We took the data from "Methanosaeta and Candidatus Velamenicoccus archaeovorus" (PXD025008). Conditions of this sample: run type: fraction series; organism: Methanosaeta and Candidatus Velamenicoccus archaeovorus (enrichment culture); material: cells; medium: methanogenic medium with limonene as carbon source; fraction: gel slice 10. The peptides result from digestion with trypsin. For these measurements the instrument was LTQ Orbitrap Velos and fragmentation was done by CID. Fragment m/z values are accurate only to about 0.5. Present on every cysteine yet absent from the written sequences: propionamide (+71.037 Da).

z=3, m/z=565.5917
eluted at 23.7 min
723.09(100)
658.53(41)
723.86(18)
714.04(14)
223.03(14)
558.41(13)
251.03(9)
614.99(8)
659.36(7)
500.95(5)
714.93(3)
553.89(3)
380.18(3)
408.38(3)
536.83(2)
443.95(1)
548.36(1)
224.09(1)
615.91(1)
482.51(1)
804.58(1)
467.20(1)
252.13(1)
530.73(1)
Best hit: SYESIDNAPEERER (confidence 0.99)
Mods: none
Precursor mass error: -0.6 ppm
Intensity explained: 84%
Bonds covered: 7 of 13
Explained peaks:
mz,ion
223.03,a2
251.03,b2
380.18,b3
408.38,y6^2
500.95,y8^2
553.89,b10^2
558.41,y9^2
614.99,y10^2
658.53,y11^2
714.04,y12-H2O^2
723.09,y12^2